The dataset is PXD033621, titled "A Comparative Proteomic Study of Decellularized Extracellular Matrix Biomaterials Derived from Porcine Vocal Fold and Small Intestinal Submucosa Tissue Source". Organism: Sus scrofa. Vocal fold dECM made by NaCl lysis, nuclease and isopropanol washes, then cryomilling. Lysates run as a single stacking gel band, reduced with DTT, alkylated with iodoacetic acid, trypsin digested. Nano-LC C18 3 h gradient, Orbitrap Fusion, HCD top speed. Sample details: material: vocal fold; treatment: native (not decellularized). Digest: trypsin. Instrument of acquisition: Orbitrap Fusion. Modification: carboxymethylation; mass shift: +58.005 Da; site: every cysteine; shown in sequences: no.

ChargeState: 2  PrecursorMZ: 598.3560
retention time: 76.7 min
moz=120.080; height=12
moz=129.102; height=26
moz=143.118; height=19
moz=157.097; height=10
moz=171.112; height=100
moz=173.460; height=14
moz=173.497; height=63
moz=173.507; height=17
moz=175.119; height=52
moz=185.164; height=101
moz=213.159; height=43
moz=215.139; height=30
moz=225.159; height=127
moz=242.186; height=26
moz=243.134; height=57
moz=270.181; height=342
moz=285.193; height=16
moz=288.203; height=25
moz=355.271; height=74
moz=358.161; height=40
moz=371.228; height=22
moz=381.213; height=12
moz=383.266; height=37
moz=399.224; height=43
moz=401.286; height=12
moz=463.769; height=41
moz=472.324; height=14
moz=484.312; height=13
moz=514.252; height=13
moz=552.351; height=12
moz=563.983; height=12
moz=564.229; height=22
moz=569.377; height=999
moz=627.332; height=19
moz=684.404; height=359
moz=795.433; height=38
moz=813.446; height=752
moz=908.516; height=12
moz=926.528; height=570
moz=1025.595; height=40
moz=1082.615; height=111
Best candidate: LGVIEDPALIR 0.99
Modifications: none
Chemical formula: C54H94N14O16
Monoisotopic mass: 1194.6972 Da
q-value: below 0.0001
Protein match: NADH dehydrogenase [ubiquinone] 1 beta subcomplex subunit 4 (NDUFB4, A0A8D1I4J9)
Protein's organism: Sus scrofa
Residues whose order the peaks leave open: none
Annotated peaks:
175.12 → y1
288.20 → y2
401.29 → y3
472.32 → y4
569.38 → y5
285.19 → y5++
684.40 → y6
813.45 → y7
926.53 → y8
463.77 → y8++
1025.60 → y9
1082.62 → y10
171.11 → b2
270.18 → b3
383.27 → b4
627.33 → b6
908.52 → b9
552.35 → y5-NH3
143.12 → a2
242.19 → a3
355.27 → a4
129.10 → internal GV-CO
157.10 → internal GV
185.16 → internal VI-CO
213.16 → internal VI
215.14 → internal IE-CO
243.13 → internal IE
358.16 → internal IED
399.22 → internal GVIE